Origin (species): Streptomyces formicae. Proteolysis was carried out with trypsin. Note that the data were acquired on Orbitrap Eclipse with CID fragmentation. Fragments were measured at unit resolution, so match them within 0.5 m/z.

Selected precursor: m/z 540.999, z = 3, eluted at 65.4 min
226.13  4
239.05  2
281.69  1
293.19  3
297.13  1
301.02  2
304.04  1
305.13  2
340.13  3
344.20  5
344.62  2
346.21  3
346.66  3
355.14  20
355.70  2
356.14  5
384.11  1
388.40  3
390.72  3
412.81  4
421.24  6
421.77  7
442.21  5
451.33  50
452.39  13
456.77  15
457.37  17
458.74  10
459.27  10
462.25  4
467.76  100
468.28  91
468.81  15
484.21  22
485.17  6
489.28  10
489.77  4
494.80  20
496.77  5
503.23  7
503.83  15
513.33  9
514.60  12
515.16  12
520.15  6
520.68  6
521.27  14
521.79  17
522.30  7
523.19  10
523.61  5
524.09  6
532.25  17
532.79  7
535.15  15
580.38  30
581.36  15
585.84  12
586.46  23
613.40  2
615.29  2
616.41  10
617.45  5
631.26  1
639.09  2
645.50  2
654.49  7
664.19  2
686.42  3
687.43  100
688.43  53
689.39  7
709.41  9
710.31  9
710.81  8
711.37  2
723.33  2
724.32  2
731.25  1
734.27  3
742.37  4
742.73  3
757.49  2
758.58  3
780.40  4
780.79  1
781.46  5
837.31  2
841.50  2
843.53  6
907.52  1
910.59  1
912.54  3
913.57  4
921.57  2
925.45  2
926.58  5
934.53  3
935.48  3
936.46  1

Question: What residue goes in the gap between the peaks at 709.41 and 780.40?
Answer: Here the gap is 70.99, a match for alanine (A) with its residue mass of 71.04.

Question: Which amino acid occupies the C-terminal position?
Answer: K = lysine.

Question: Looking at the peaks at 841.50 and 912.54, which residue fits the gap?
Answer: The distance between the peaks is 71.04, which fits the residue mass of alanine (A), 71.04.

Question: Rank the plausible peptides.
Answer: (+304.21)-AGVPVLAEEK(+304.21) (very high, 98%)

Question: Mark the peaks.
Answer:
451.33	y1
580.38	y2
532.25	b3
521.79	b8^2
535.15	precursor-H2O^3
456.77	b7^2
581.36	y2 13C
452.39	y1 13C
585.84	b9^2 or y8-H2O^2
709.41	y3
496.77	y6^2
780.40	y4
912.54	b7
841.50	b6

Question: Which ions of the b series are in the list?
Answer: b3, b6, b7 and b8.

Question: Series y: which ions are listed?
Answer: y1, y2, y3, y4 and y6.

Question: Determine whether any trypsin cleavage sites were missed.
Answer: No.